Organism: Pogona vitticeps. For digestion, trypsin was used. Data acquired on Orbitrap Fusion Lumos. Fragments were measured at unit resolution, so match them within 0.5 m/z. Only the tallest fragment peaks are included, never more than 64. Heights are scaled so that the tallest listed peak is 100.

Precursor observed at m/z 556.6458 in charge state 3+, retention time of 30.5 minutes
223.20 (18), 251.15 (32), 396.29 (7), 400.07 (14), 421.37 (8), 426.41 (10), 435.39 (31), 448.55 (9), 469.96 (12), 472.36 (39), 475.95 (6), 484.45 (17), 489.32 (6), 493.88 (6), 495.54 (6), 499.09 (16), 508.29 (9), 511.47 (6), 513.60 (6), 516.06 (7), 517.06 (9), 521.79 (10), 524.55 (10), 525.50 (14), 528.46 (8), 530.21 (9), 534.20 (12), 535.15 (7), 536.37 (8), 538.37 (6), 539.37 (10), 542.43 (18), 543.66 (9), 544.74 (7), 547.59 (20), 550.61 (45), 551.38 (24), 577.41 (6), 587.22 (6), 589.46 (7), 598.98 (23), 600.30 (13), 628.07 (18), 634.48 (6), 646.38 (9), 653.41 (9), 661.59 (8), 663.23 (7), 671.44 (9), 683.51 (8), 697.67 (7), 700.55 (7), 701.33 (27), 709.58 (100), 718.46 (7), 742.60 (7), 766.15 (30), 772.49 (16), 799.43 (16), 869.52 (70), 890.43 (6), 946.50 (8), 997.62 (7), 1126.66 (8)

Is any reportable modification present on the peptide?
No, nothing to report.

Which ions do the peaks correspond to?
472.36: y4, 600.30: y5 +Q, 701.33: y6 +T, 772.49: y7 +A, 869.52: y8 +P, 435.39: y8++, 997.62: y9 +K, 1126.66: y10 +E, 628.07: y11++ +K, 709.58: y12++ +Y, 766.15: y13++ +L, 251.15: b2 +HL, 542.43: b4 +YK, 671.44: b5 +E, 799.43: b6 +K, 484.45: b8++ +PA, 598.98: b10++ +TQ, 700.55: y12-H2O++, 396.29: b3-H2O, 653.41: b5-H2O, 223.20: a2, 550.61: prec-H2O+++

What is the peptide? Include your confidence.
HLYKEKPATQPVTR
ID confidence: near certain, 99%

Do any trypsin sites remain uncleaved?
1 altogether: after K4.

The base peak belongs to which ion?
m/z 709.58 represents y12++, namely the last 12 residues (YKEKPATQPVTR), charge 2+.

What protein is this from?
Dystrophin (DMD, A0A6J0TE40), residues 2406 to 2419.

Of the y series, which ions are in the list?
y4, y5, y6, y7, y8, y9, y10, y11, y12 and y13.